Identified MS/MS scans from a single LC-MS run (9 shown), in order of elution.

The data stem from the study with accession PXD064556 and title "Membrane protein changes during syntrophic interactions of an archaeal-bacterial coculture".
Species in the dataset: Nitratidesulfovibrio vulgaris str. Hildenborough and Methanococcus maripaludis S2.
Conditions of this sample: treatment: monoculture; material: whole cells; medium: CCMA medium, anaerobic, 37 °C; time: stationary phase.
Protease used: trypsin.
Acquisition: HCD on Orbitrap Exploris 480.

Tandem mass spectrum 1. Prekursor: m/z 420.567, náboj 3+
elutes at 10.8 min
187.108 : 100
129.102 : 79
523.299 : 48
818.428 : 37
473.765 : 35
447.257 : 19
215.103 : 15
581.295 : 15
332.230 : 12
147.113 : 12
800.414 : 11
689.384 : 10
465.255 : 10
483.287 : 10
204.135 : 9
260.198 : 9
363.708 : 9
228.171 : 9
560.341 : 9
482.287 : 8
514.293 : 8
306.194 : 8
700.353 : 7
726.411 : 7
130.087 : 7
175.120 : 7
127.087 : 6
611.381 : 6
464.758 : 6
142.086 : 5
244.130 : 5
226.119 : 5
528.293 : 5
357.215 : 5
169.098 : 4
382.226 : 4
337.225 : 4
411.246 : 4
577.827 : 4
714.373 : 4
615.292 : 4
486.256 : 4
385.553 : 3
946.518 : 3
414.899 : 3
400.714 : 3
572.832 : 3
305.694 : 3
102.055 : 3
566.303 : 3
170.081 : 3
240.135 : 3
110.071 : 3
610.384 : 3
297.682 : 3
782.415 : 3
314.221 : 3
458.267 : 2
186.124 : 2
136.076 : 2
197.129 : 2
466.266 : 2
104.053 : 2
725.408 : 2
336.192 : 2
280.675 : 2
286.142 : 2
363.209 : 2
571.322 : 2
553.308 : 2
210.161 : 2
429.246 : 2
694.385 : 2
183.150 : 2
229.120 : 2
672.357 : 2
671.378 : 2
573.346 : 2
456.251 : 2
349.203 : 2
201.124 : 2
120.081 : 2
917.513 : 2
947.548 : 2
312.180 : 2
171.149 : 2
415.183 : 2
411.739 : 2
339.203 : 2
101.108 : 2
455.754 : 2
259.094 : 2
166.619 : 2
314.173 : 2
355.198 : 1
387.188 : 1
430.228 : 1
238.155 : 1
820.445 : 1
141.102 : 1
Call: DVVKEEIDKGK [99%]
Bonds covered: 10 of 10
Peaks accounted for:
m/z 101.108: K immonium
m/z 102.055: E immonium
m/z 129.102: y1-18
m/z 130.087: y1-17
m/z 147.113: y1
m/z 166.619: y3^2+
m/z 186.124: y2-18
m/z 187.108: a2
m/z 201.124: internal-ID-28
m/z 204.135: y2
m/z 215.103: b2
m/z 228.171: internal-VK
m/z 229.120: internal-ID
m/z 244.130: internal-DK
m/z 259.094: internal-EE
m/z 280.675: y5^2+
m/z 314.173: b3
m/z 314.221: y3-18
m/z 332.230: y3
m/z 336.192: y6-18^2+
m/z 339.203: internal-VKE-18
m/z 349.203: y9^3+
m/z 357.215: internal-VKE
m/z 382.226: y10^3+
m/z 387.188: internal-KEE
m/z 400.714: y7-18^2+
m/z 429.246: y4-18
m/z 430.228: y4-17
m/z 447.257: y4
m/z 464.758: y8-18^2+
m/z 465.255: y8-17^2+
m/z 473.765: y8^2+
m/z 486.256: internal-VKEE
m/z 514.293: y9-18^2+
m/z 523.299: y9^2+
m/z 560.341: y5
m/z 572.832: y10^2+
m/z 671.378: y6-18
m/z 672.357: y6-17
m/z 689.384: y6
m/z 700.353: b6
m/z 800.414: y7-18
m/z 818.428: y7
m/z 946.518: y8

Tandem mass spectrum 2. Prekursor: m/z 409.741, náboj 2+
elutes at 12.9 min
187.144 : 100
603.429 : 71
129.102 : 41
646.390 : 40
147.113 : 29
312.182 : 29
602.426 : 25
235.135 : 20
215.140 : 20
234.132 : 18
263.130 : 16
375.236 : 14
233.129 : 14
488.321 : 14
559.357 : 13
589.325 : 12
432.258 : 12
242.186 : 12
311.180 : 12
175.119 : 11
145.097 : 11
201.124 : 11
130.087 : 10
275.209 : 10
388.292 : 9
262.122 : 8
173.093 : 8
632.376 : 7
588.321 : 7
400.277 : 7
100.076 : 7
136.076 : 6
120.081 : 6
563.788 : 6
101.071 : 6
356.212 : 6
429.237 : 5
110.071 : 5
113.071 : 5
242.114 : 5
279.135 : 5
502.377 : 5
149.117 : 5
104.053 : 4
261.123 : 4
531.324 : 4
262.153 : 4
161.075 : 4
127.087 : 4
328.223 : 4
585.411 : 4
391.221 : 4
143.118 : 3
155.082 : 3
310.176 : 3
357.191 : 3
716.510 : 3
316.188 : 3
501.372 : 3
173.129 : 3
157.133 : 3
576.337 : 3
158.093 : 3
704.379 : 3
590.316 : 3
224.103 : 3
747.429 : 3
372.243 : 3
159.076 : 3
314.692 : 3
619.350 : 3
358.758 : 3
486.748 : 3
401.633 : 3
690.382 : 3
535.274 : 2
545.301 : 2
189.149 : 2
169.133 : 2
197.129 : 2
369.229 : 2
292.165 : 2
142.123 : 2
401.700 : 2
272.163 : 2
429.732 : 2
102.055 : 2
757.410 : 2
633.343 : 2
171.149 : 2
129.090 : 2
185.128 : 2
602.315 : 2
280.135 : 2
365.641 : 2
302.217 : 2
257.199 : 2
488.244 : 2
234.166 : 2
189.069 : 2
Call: ATSAILSR [99%]
Bonds covered: 6 of 7
Peaks accounted for:
m/z 145.097: a2
m/z 155.082: b2-18
m/z 158.093: y1-17
m/z 173.093: b2
m/z 175.119: y1
m/z 242.114: b3-18
m/z 262.153: y2
m/z 314.692: y6-18^2+
m/z 375.236: y3
m/z 488.321: y4
m/z 559.357: y5
m/z 646.390: y6

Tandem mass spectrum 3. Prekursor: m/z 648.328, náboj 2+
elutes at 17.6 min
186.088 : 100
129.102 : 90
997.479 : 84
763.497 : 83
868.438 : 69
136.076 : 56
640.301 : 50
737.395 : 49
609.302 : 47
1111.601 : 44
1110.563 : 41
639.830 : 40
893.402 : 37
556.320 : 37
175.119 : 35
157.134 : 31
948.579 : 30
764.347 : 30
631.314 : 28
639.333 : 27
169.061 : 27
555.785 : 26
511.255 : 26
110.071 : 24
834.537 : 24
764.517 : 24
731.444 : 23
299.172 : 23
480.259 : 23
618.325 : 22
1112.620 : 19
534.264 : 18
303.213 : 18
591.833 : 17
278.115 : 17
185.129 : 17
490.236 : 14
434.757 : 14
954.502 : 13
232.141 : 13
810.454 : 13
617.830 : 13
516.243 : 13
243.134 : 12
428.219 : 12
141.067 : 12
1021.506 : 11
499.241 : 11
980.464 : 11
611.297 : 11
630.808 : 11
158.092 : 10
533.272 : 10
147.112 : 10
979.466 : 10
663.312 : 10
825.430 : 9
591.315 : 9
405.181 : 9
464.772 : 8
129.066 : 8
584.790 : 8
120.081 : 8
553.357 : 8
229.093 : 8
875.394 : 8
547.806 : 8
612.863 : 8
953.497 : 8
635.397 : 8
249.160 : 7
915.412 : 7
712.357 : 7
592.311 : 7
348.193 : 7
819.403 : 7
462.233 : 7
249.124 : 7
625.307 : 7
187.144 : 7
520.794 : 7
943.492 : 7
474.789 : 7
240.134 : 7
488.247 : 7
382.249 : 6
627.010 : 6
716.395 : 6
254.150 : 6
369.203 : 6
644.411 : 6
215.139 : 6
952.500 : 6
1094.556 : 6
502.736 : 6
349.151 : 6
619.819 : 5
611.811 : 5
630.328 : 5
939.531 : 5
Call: GQIEMKETFGR [99%]
Bonds covered: 9 of 10
Peaks accounted for:
m/z 120.081: F immonium
m/z 158.092: a2
m/z 169.061: b2-17
m/z 175.119: y1
m/z 186.088: b2
m/z 232.141: y2
m/z 299.172: b3
m/z 369.203: y6^2+
m/z 428.219: b4
m/z 480.259: y4
m/z 490.236: y8-18^2+
m/z 499.241: y8^2+
m/z 555.785: y9^2+
m/z 609.302: y5
m/z 611.297: y10-17^2+
m/z 619.819: y10^2+
m/z 737.395: y6
m/z 868.438: y7
m/z 979.466: y8-18
m/z 980.464: y8-18 13C
m/z 997.479: y8
m/z 1110.563: y9

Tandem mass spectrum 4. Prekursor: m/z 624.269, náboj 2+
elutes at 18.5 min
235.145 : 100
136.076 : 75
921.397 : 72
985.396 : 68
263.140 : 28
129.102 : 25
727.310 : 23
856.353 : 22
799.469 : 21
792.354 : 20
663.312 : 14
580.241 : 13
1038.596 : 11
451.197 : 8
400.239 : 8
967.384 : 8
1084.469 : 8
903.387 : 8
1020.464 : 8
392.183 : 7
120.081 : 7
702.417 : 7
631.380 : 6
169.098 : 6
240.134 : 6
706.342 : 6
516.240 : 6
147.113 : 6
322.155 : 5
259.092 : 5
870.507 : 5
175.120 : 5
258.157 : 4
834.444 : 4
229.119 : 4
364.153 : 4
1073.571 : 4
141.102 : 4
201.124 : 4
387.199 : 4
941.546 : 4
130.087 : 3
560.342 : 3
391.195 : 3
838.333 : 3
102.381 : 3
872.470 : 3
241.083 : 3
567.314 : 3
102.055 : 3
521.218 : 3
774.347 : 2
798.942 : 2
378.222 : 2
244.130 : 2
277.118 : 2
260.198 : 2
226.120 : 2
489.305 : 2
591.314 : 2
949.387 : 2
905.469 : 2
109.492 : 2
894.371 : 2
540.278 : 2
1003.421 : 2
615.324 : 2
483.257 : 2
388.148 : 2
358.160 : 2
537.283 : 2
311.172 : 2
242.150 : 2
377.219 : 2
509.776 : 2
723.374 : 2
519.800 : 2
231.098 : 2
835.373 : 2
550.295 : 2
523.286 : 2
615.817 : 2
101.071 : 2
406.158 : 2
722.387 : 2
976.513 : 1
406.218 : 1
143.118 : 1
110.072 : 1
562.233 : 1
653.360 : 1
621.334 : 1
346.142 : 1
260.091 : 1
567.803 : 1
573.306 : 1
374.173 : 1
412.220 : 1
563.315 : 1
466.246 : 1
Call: YVEEFEEM[Oxidation]R [99%]
Bonds covered: 8 of 8
Peaks accounted for:
m/z 102.055: E immonium
m/z 120.081: F immonium
m/z 136.076: Y immonium
m/z 175.120: y1
m/z 201.124: internal-VE-28
m/z 229.119: internal-VE
m/z 231.098: internal-EE-28
m/z 235.145: a2
m/z 241.083: internal-EE-18
m/z 258.157: y2-64
m/z 259.092: internal-EE
m/z 263.140: b2
m/z 277.118: internal-EF
m/z 322.155: y2
m/z 358.160: internal-VEE
m/z 374.173: b3-18
m/z 387.199: y3-64
m/z 392.183: b3
m/z 451.197: y3
m/z 516.240: y4-64
m/z 562.233: y4-18
m/z 580.241: y4
m/z 663.312: y5-64
m/z 727.310: y5
m/z 792.354: y6-64
m/z 838.333: y6-18
m/z 856.353: y6
m/z 921.397: y7-64
m/z 967.384: y7-18
m/z 985.396: y7
m/z 1020.464: y8-64
m/z 1084.469: y8

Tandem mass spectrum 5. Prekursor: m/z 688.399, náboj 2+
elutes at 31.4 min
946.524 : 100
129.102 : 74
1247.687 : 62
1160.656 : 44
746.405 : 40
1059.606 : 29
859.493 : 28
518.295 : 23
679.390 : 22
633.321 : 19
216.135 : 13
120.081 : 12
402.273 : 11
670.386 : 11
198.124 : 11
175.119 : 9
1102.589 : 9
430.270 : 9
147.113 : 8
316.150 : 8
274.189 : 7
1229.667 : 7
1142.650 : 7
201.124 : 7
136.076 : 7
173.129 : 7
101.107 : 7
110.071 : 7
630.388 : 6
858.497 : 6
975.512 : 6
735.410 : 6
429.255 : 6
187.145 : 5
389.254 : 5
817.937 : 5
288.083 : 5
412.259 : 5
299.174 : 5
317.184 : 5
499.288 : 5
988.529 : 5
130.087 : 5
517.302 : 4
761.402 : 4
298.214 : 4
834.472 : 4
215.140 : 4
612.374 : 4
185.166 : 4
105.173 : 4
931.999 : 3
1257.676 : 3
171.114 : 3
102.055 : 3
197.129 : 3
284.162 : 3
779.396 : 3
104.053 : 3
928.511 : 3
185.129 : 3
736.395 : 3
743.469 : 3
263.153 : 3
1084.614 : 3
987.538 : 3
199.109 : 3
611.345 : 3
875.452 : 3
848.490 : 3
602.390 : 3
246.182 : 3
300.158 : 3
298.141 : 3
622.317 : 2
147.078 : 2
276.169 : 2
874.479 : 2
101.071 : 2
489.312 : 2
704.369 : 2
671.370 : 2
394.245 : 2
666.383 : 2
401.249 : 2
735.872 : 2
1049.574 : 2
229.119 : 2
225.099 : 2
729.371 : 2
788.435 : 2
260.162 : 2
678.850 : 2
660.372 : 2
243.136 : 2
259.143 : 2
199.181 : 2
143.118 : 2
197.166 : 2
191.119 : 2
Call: KSTISIIDELTR [99%]
Bonds covered: 11 of 11
Peaks accounted for:
m/z 101.107: a1
m/z 102.055: E immonium
m/z 173.129: internal-IS-28
m/z 175.119: y1
m/z 187.145: internal-TI-28
m/z 197.129: internal-TI-18
m/z 198.124: b2-18
m/z 199.109: b2-17
m/z 201.124: internal-IS
m/z 215.140: internal-TI
m/z 216.135: b2
m/z 229.119: internal-ID
m/z 243.136: internal-EL
m/z 259.143: y2-17
m/z 276.169: y2
m/z 299.174: b3-18
m/z 300.158: b3-17
m/z 317.184: b3
m/z 389.254: y3
m/z 402.273: a4
m/z 412.259: b4-18
m/z 430.270: b4
m/z 499.288: b5-18
m/z 517.302: b5
m/z 518.295: y4
m/z 602.390: a6
m/z 612.374: b6-18
m/z 630.388: b6
m/z 633.321: y5
m/z 679.390: precursor-18^2+
m/z 743.469: b7
m/z 746.405: y6
m/z 858.497: b8
m/z 859.493: y7
m/z 928.511: y8-18
m/z 946.524: y8
m/z 987.538: b9
m/z 1059.606: y9
m/z 1142.650: y10-18
m/z 1160.656: y10
m/z 1229.667: y11-18
m/z 1247.687: y11

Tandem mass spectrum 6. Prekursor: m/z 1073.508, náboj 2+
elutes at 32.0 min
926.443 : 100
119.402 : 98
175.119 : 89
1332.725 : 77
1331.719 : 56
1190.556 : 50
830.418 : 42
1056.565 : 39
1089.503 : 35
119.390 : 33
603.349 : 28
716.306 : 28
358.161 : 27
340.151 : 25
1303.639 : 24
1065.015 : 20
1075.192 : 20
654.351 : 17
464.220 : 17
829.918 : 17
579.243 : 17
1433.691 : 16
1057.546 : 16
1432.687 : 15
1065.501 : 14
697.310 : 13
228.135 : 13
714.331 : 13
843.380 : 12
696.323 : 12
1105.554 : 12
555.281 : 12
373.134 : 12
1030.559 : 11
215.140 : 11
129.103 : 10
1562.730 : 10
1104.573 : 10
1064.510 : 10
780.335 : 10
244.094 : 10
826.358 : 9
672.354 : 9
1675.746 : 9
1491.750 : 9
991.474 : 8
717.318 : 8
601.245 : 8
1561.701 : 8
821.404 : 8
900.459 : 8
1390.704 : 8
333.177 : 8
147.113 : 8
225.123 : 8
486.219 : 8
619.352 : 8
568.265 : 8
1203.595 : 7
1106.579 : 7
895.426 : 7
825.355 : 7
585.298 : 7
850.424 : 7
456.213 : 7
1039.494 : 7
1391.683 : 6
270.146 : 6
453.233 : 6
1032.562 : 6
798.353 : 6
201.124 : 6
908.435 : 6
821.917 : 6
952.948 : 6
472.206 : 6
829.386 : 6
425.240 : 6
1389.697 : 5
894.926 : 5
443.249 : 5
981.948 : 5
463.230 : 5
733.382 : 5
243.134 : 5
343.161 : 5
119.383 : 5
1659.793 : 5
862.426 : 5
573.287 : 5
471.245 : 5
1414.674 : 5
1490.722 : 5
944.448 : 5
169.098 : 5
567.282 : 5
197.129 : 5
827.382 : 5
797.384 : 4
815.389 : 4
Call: ELDLNEEITYPIHDMGEK [99%]
Bonds covered: 15 of 17
Peaks accounted for:
m/z 129.103: y1-18
m/z 147.113: y1
m/z 215.140: a2
m/z 225.123: b2-18
m/z 243.134: b2
m/z 333.177: y3
m/z 340.151: b3-18
m/z 343.161: internal-DLN
m/z 358.161: b3
m/z 373.134: internal-NEE
m/z 443.249: a4
m/z 453.233: b4-18
m/z 463.230: internal-PIHD
m/z 464.220: y4
m/z 471.245: b4
m/z 472.206: internal-DLNE
m/z 486.219: internal-LNEE
m/z 567.282: b5-18
m/z 568.265: b5-17
m/z 579.243: y5
m/z 585.298: b5
m/z 696.323: b6-18
m/z 697.310: b6-17
m/z 714.331: b6
m/z 716.306: y6
m/z 825.355: b7-18
m/z 826.358: b7-17
m/z 829.386: y7
m/z 843.380: b7
m/z 894.926: y15^2+
m/z 895.426: y15^2+ 13C
m/z 908.435: y8-18
m/z 926.443: y8
m/z 1039.494: b9-18
m/z 1064.510: precursor-18^2+
m/z 1065.015: precursor-18^2+ 13C
m/z 1089.503: y9
m/z 1190.556: y10
m/z 1303.639: y11
m/z 1414.674: y12-18
m/z 1432.687: y12
m/z 1433.691: y12 13C
m/z 1561.701: y13
m/z 1675.746: y14

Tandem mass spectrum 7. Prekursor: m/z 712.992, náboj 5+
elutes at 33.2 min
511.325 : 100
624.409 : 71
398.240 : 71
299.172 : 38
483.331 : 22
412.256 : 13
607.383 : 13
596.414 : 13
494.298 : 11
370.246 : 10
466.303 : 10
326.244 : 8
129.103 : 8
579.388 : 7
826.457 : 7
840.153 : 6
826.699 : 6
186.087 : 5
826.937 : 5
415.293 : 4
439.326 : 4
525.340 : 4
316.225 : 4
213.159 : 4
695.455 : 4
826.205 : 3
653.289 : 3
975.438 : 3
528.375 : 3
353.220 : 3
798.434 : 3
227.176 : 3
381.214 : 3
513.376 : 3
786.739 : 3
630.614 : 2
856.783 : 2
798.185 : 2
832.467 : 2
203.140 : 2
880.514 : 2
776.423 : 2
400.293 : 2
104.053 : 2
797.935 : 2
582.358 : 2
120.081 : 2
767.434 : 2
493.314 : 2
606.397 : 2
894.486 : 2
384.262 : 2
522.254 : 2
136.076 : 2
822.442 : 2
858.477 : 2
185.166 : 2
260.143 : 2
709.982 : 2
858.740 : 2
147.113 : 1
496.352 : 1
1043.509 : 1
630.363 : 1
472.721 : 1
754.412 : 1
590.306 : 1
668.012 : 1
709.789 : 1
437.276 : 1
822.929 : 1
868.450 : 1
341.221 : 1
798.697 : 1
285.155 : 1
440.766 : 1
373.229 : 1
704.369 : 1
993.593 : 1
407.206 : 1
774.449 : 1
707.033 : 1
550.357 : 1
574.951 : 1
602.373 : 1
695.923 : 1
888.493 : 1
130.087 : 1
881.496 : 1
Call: MKISSHEMVPTHEIIPREEIPLLLEKYSIK [90%]
Bonds covered: 10 of 29
Peaks accounted for:
m/z 104.053: M immonium
m/z 129.103: y1-18
m/z 130.087: y1-17
m/z 136.076: Y immonium
m/z 147.113: y1
m/z 260.143: b2
m/z 373.229: b3
m/z 407.206: b7^2+
m/z 440.766: y7^2+
m/z 472.721: b8^2+
m/z 522.254: b9^2+
m/z 602.373: y10^2+
m/z 767.434: y6
m/z 786.739: b20^3+
m/z 840.153: y21^3+
m/z 856.783: b22^3+
m/z 880.514: y7
m/z 894.486: b23^3+
m/z 993.593: y8
m/z 1043.509: b9

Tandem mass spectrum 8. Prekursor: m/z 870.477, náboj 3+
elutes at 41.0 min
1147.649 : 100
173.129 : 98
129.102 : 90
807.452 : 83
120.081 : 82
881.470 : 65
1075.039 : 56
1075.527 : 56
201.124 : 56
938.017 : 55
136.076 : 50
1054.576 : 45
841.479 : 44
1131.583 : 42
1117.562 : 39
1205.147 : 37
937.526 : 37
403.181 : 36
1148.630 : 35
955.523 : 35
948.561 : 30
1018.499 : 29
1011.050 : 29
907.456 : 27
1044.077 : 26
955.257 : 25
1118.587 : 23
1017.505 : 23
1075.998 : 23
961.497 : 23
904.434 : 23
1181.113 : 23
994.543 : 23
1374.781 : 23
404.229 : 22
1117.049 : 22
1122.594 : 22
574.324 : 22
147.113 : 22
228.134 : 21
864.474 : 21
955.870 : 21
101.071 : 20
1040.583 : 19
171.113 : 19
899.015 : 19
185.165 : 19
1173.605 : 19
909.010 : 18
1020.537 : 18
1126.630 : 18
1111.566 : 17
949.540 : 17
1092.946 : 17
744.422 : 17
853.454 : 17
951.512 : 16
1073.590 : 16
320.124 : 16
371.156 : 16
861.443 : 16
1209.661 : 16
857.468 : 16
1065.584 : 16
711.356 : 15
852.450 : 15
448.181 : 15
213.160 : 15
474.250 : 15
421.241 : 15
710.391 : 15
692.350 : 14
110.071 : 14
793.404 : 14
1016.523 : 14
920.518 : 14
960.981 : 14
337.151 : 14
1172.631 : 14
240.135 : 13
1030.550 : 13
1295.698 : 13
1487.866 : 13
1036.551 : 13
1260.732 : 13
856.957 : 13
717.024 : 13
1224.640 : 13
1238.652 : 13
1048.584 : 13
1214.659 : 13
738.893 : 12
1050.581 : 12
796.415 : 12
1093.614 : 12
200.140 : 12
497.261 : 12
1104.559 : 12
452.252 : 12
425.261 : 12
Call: SISDVSFGSIEINLPVSSLKQNFK [90%]
Bonds covered: 13 of 23
Peaks accounted for:
m/z 101.071: Q immonium
m/z 120.081: F immonium
m/z 129.102: y1-18
m/z 147.113: y1
m/z 173.129: a2
m/z 201.124: b2
m/z 403.181: b4
m/z 574.324: y10^2+
m/z 744.422: y13^2+
m/z 864.474: precursor-18^3+
m/z 909.010: y16^2+
m/z 937.526: y17^2+
m/z 951.512: y8
m/z 1011.050: y18^2+
m/z 1050.581: y9
m/z 1054.576: y19^2+
m/z 1147.649: y10
m/z 1205.147: y22^2+
m/z 1260.732: y11
m/z 1374.781: y12
m/z 1487.866: y13
Apparently also in the isolation window: IKDVFESDINGGIVLLGIDNADKQIPGIDHLR (4+, m/z 869.47): y3 425.261, y6 710.391, y7 807.452, y9 1048.584

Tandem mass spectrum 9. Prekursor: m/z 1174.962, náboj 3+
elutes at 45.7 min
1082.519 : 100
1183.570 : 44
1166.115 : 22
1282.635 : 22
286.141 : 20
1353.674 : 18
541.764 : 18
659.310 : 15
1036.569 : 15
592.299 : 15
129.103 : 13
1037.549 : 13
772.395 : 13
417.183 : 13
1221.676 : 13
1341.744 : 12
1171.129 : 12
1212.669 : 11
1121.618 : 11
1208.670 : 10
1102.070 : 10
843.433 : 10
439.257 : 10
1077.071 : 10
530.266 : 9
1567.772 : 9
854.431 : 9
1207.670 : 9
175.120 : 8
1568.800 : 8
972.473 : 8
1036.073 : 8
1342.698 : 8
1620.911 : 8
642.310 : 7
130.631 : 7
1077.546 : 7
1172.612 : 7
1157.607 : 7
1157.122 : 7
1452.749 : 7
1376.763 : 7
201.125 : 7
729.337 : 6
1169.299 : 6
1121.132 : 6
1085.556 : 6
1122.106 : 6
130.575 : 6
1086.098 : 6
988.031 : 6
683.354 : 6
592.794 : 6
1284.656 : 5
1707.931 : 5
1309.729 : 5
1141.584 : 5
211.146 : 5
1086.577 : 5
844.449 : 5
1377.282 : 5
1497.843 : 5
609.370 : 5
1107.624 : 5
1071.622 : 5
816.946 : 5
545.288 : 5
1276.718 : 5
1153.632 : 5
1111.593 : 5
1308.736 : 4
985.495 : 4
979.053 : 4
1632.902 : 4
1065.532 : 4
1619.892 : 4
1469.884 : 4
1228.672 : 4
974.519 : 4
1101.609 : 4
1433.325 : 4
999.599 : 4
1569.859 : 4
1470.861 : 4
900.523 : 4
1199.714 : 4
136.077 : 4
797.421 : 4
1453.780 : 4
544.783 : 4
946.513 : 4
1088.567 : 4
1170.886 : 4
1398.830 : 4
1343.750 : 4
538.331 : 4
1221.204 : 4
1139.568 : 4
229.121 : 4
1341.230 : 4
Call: DIGMLELAEKAGIKYPLIDVAVTPM[Oxidation]GNGAGHAVR [85%]
Bonds covered: 16 of 33
Peaks accounted for:
m/z 136.077: Y immonium
m/z 175.120: y1
m/z 201.125: a2
m/z 211.146: internal-PL
m/z 229.121: b2
m/z 286.141: b3
m/z 417.183: b4
m/z 439.257: internal-PLID
m/z 530.266: b5
m/z 541.764: y11^2+
m/z 659.310: b6
m/z 772.395: b7
m/z 816.946: b15^2+
m/z 843.433: b8
m/z 972.473: b9
m/z 1036.073: b19^2+
m/z 1036.569: b19^2+ 13C
m/z 1082.519: y11
m/z 1121.132: b21^2+
m/z 1153.632: precursor-64^3+
m/z 1169.299: precursor-17^3+
m/z 1183.570: y12
m/z 1212.669: b23-17^2+
m/z 1282.635: y13
m/z 1353.674: y14
m/z 1452.749: y15
m/z 1567.772: y16